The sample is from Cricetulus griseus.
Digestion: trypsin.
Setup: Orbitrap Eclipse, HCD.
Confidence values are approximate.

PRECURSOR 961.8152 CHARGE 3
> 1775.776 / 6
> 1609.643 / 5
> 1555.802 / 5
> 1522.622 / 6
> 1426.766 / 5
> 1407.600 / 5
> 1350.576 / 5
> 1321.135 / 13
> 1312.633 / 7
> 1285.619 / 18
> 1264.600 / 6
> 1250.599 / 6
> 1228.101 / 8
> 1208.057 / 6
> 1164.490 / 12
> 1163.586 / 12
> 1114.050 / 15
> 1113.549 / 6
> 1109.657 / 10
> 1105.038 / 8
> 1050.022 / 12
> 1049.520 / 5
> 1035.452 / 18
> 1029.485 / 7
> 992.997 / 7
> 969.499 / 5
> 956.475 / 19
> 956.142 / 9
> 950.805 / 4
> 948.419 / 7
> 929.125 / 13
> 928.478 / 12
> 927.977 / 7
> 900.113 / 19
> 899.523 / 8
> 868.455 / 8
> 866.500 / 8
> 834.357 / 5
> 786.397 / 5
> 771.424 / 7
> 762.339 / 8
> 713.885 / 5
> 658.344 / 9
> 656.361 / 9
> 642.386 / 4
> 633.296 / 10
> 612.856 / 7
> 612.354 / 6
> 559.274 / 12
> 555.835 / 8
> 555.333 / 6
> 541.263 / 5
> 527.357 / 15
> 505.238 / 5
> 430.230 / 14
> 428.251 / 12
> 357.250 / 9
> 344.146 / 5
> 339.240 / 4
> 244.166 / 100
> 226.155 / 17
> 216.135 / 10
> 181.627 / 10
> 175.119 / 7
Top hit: VSKDEVQNEGTAAESDNPLKEDGLLPK
ID confidence: confident
PTMs: none; Precursor mass error: +3.2 ppm; Matched intensity: 53%; Cleavages seen: 13 of 26; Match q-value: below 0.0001; Residues whose order the peaks leave open: V1-D4, N8-E9, G10-D16, P18-L19, G23-L24, P26-K27
Annotated peaks: 226.155 y2-18; 244.166 y2; 339.240 y3-18; 344.146 internal-DEV; 357.250 y3; 430.230 b4; 527.357 y5; 541.263 b5-18; 555.333 y10(2+); 555.835 y10(2+) isotope; 559.274 b5; 612.354 y11(2+); 612.856 y11(2+) isotope; 642.386 y6; 658.344 b6; 771.424 y7; 786.397 b7; 899.523 y8; 927.977 y18(2+); 928.478 y18(2+) isotope; 956.142 precursor-17(3+); 956.475 precursor-17(3+) isotope; 1029.485 b9; 1049.520 y20(2+); 1105.038 y21-17(2+); 1109.657 y10; 1113.549 y21(2+); 1114.050 y21(2+) isotope